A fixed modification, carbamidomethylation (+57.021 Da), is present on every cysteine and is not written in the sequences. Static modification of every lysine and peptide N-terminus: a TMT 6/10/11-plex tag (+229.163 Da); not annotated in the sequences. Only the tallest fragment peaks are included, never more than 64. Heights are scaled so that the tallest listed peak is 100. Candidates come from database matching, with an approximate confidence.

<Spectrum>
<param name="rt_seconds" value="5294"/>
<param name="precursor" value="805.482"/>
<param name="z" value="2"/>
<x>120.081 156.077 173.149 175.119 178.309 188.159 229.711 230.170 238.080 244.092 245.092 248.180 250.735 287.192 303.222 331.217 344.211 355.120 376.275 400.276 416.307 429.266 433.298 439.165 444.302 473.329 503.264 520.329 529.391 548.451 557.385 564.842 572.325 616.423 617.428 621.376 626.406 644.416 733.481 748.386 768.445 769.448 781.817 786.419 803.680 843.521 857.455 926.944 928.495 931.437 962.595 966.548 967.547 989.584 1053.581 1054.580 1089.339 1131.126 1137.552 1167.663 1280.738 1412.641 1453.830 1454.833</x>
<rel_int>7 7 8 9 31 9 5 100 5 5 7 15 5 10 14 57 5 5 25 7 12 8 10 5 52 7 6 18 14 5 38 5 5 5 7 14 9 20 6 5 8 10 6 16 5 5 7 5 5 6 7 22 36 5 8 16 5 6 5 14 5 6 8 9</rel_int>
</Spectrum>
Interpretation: TLLSPTFTSGK
Estimated confidence: firm, 99%
Lower-ranked matches: none in contention
Calculated monoisotopic mass: 1608.9493 Da
Share of listed intensity explained: 54%
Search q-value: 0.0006
Measured neutral mass: 1608.949 Da
Order not fixed by the main ion series: P5-T6
Fragment assignments:
m/z 120.081: imm(F)
m/z 230.170: whole tag
m/z 303.222: a_1
m/z 331.217: b_1
m/z 376.275: y_1
m/z 416.307: a_2
m/z 433.298: y_2
m/z 444.302: b_2
m/z 520.329: y_3
m/z 529.391: a_3
m/z 557.385: b_3
m/z 616.423: a_4
m/z 621.376: y_4
m/z 626.406: b_4-18
m/z 644.416: b_4
m/z 768.445: y_5
m/z 966.548: y_7
m/z 989.584: b_7
m/z 1053.581: y_8

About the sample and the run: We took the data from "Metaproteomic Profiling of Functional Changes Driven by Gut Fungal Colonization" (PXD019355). The sample derives from Mus musculus. Jejunal tissue lysed by bead-beating, trypsin digested, TMT 6-plex labelled, C18 nanoLC 120 min gradient, Orbitrap Fusion Lumos with MS2 and MS3 (SPS) acquisition. Experimental condition: material: jejunal tissue. Protein cleavage by trypsin. Acquired on Orbitrap Fusion Lumos with HCD.